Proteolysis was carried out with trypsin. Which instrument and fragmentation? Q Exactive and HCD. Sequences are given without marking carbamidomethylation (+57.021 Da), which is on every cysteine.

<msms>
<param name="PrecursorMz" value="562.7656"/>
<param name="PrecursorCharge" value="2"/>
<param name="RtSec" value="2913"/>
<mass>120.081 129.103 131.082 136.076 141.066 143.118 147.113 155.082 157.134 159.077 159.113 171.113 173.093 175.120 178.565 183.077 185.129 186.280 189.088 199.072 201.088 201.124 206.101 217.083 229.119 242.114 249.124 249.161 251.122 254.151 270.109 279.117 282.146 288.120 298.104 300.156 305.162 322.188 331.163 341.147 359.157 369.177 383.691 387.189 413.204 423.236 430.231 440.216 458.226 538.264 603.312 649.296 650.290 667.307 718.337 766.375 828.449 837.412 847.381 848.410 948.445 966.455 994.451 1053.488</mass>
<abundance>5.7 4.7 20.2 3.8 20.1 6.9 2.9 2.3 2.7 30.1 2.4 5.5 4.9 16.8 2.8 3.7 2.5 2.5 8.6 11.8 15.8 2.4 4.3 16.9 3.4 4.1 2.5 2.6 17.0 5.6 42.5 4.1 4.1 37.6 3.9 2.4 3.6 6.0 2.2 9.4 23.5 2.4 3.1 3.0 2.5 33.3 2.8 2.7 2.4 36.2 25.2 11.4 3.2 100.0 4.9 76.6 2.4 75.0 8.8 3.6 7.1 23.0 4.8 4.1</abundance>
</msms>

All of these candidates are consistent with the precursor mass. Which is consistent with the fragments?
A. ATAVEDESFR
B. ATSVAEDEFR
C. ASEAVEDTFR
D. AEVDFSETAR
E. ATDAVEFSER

Answer C: ASEAVEDTFR.

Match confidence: 0.99
Annotation:
* 120.081 = Imm-F
* 131.082 = a2+
* 141.066 = b2-H2O+
* 143.118 = int(AV-CO)
* 159.077 = b2+
* 171.113 = int(AV)
* 173.093 = int(EA-CO)
* 175.120 = y1+
* 183.077 = int(EA-H2O)
* 189.088 = int(SE-CO)
* 199.072 = int(SE-H2O)
* 201.088 = int(EA)
* 201.124 = int(VE-CO)
* 217.083 = int(SE)
* 229.119 = int(VE)
* 249.124 = int(TF)
* 270.109 = b3-H2O+
* 282.146 = int(EAV-H2O)
* 288.120 = b3+
* 300.156 = int(EAV)
* 305.162 = y2-NH3+
* 322.188 = y2+
* 331.163 = a4+
* 341.147 = b4-H2O+
* 359.157 = b4+
* 383.691 = y6++
* 387.189 = int(SEAV)
* 423.236 = y3+
* 430.231 = a5+
* 440.216 = b5-H2O+
* 458.226 = b5+
* 538.264 = y4+
* 649.296 = y5-H2O+
* 667.307 = y5+
* 766.375 = y6+
* 837.412 = y7+
* 948.445 = y8-H2O+
* 966.455 = y8+
* 1053.488 = y9+